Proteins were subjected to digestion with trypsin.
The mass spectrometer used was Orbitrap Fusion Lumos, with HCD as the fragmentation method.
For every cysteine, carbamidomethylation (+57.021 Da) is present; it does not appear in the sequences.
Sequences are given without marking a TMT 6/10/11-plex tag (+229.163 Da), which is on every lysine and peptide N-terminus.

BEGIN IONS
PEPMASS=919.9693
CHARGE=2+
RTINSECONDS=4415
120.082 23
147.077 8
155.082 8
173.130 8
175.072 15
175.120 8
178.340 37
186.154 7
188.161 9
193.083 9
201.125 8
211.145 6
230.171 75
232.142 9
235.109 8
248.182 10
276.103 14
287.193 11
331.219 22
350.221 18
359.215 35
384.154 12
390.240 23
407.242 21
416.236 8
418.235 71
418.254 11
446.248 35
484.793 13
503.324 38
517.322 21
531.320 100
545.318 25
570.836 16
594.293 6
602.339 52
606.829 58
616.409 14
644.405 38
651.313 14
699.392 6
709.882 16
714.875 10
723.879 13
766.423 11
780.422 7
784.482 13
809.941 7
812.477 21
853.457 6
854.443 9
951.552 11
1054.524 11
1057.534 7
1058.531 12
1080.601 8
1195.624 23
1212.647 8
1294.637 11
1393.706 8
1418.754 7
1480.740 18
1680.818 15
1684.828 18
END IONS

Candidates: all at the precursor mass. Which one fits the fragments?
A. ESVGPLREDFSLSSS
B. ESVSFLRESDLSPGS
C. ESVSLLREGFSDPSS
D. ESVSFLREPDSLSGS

A fits best. Count of matched b and y ions: 15 for A, 6 for B, 7 for C and 6 for D.

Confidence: high
Interpreted peaks:
m/z 120.08: immonium F
m/z 175.07: y2-H2O
m/z 193.08: y2
m/z 230.17: tag ion
m/z 331.22: a1
m/z 359.22: b1
m/z 418.25: a2
m/z 446.25: b2
m/z 484.79: b7^2
m/z 517.32: a3
m/z 545.32: b3
m/z 602.34: b4
m/z 606.83: b9^2
m/z 699.39: b5
m/z 714.88: b11-H2O^2
m/z 723.88: b11^2
m/z 780.42: b12^2
m/z 784.48: a6
m/z 812.48: b6
m/z 951.55: b7-NH3
m/z 1080.60: b8-NH3
m/z 1195.62: b9-NH3
m/z 1212.65: b9
m/z 1294.64: y12
m/z 1393.71: y13
m/z 1480.74: y14